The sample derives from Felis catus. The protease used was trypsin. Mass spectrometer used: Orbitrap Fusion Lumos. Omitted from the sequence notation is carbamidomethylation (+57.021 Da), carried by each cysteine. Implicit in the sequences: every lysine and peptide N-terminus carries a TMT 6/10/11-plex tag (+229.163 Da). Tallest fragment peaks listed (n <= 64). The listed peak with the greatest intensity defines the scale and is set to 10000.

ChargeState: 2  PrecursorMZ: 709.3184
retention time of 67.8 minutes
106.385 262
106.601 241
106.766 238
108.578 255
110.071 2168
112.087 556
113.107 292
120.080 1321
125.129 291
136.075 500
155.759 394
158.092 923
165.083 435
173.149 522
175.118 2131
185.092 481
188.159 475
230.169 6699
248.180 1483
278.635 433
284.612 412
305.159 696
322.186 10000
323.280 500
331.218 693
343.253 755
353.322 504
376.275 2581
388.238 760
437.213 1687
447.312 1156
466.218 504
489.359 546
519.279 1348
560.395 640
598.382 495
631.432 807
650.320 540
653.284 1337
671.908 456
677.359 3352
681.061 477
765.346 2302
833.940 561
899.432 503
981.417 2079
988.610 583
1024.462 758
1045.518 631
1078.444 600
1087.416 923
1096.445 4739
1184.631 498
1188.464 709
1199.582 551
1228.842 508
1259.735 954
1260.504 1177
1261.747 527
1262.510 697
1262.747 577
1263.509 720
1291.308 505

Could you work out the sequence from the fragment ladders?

The precursor is at m/z 709.3184, its charge is 2+, and its neutral mass is 1416.622 Da.

From the C-terminus, the y series, with water plus one proton (19.018) as its origin:
y1 175.118: +156.100 = R
y2 322.186: +147.068 = F
y3 437.213: +115.027 = D
y5 653.284: +216.071 = a gap that could be D + T, or E + S
y? 1087.416: +434.132 = a stretch that the mass alone does not identify
From the final y ion to the full peptide (MH+): 330.21 = T with the terminal +229.16

b ladder, read from the N-terminal end, beginning with a proton (1.007):
b1 331.218: +330.211 = T with the terminal +229.16
b2 388.238: +57.020 = G
b3 519.279: +131.041 = M
b4 650.320: +131.041 = M
b5 765.346: +115.026 = D
b7 981.417: +216.071 = a gap that could be D + T, or E + S
b8 1096.445: +115.028 = D
Between the last b ion and the whole peptide (MH+ - H2O): 303.17 = a gap that could be F + R

From these steps alone: TGMMD(216.071 Da)DFR.

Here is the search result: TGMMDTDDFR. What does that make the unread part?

216.071: TD, 216.075 by calculation
The whole peptide comes to 1416.622 Da, against 1416.622 measured.

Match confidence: 99%
Assigned peaks: imm. R-NH3 112.087; imm. F 120.080; y1-NH3 158.092; y1 175.118; tag ion 230.169; y2-NH3 305.159; y2 322.186; b1 331.218; b2 388.238; y3 437.213; b3 519.279; b4 650.320; y5 653.284; b5 765.346; b7 981.417; b8-H2O 1078.444; y9 1087.416; b8 1096.445